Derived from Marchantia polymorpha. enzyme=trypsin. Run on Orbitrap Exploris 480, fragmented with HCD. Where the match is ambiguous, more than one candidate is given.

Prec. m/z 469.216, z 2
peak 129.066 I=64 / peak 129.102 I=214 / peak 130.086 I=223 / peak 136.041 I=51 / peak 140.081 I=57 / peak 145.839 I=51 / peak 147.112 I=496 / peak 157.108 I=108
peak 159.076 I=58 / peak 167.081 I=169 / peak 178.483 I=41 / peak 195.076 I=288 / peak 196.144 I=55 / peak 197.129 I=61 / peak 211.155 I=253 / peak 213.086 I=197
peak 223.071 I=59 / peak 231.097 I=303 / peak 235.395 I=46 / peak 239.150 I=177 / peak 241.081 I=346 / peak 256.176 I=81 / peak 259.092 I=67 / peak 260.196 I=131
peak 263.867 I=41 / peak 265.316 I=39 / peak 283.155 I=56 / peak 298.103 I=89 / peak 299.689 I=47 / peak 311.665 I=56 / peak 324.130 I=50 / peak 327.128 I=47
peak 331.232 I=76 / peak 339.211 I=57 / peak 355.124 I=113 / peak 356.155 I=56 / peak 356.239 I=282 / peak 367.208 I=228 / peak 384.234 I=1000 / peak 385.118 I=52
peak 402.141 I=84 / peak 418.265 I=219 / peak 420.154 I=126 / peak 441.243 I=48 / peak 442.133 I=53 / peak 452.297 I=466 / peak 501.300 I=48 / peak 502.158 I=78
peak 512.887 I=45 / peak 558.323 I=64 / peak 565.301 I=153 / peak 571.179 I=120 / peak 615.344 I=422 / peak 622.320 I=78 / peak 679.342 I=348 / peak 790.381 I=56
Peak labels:
129.102 → y1-H2O
130.086 → y1-NH3
147.112 → y1
231.097 → a2
241.081 → b2-H2O
259.092 → b2
260.196 → y2
283.155 → y5++
298.103 → b3-H2O
311.665 → y6++
331.232 → y3
355.124 → b4-H2O
418.265 → y4
501.300 → y5-CH4SO
502.158 → b5-H2O
558.323 → y6-CH4SO
565.301 → y5
615.344 → y7-CH4SO
622.320 → y6
679.342 → y7
790.381 → y8-H2O
First choice: EEGGM[Oxidation]SAIK 0.99
Modified residues: oxidation on M5
Formula: C37H64N10O16S
Calculated mass: 936.4222 Da
Share of listed intensity explained: 44%
Bonds covered: 7 of 8
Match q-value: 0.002
Stretches of unproven order: none